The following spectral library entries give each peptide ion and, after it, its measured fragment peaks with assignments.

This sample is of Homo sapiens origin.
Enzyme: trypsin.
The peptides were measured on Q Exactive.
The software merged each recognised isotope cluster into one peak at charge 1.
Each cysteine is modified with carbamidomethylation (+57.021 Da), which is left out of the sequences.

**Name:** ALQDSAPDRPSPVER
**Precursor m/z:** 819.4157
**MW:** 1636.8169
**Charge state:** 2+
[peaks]
1) 101.072 (17) [Q immonium]
2) 157.134 (22) [a2]
3) 175.119 (77) [y1]
4) 185.129 (11) [b2]
5) 244.094 (11)
6) 526.781 (11) [y9²⁺]
7) 684.370 (37) [y6]
8) 810.420 (12) [precursor-H2O²⁺]
9) 840.470 (94) [y7]
10) 954.466 (15) [b9]
11) 1035.525 (54) [y9-NH3]
12) 1123.591 (11) [y10]
13) 1210.621 (134) [y11]
14) 1435.706 (11) [y13-H2O]
15) 1463.714 (37) [b14]
16) 1607.812 (15)
17) 1620.812 (20)
18) 1637.827 (999) [precursor]
Confidence: secure, 99%

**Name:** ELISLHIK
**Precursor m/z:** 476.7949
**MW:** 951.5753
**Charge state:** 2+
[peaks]
1) 102.055 (104) [a1]
2) 104.053 (141)
3) 110.071 (432) [H immonium]
4) 120.081 (231)
5) 129.066 (59)
6) 129.102 (302) [y1-H2O]
7) 130.086 (230) [y1-NH3]
8) 136.076 (181)
9) 141.066 (77)
10) 147.113 (323) [y1]
11) 159.091 (87)
12) 172.115 (71)
13) 173.129 (110) [internal IS-CO]
14) 187.144 (102)
15) 193.097 (148)
16) 197.128 (378)
17) 199.181 (75)
18) 201.123 (85) [internal IS]
19) 215.139 (896) [a2]
20) 217.136 (179)
21) 223.155 (146) [internal LH-CO]
22) 225.124 (90) [b2-H2O]
23) 234.145 (68)
24) 243.133 (195) [b2]
25) 251.150 (322) [internal LH]
26) 260.196 (147) [y2]
27) 320.170 (121) [internal SLH-H2O]
28) 338.181 (630) [internal SLH]
29) 364.233 (56) [internal LHI]
30) 397.255 (306) [y3]
31) 423.270 (166)
32) 433.262 (161)
33) 451.265 (449) [internal ISLH]
34) 510.339 (207) [y4]
35) 536.354 (56)
36) 564.347 (144)
37) 597.371 (999) [y5]
38) 679.385 (83)
39) 706.387 (55)
40) 710.454 (484) [y6]
Confidence: secure, 99%

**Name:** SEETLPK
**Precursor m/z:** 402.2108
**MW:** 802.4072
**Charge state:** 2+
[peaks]
1) 102.055 (67) [E immonium]
2) 110.072 (232)
3) 120.081 (193)
4) 126.055 (214)
5) 129.102 (379) [y1-H2O]
6) 130.086 (164) [y1-NH3]
7) 136.076 (517)
8) 147.113 (293) [y1]
9) 152.947 (99)
10) 154.050 (193)
11) 170.957 (84)
12) 171.076 (205)
13) 175.119 (102)
14) 181.097 (104)
15) 189.087 (612) [a2]
16) 199.108 (75)
17) 213.087 (74)
18) 217.082 (224) [b2]
19) 223.156 (75)
20) 226.155 (189) [y2-H2O]
21) 230.961 (117)
22) 244.166 (999) [y2]
23) 246.933 (68)
24) 251.150 (102)
25) 263.106 (132)
26) 264.944 (194)
27) 287.150 (109)
28) 337.690 (77)
29) 346.201 (202)
30) 357.250 (83) [y3]
31) 358.720 (112)
32) 381.721 (97)
33) 394.712 (461)
34) 458.299 (88) [y4]
35) 569.326 (122) [y5-H2O]
36) 587.340 (243) [y5]
37) 630.401 (65)
38) 717.383 (89)
39) 743.356 (148)
40) 760.384 (126)
Confidence: secure, 99%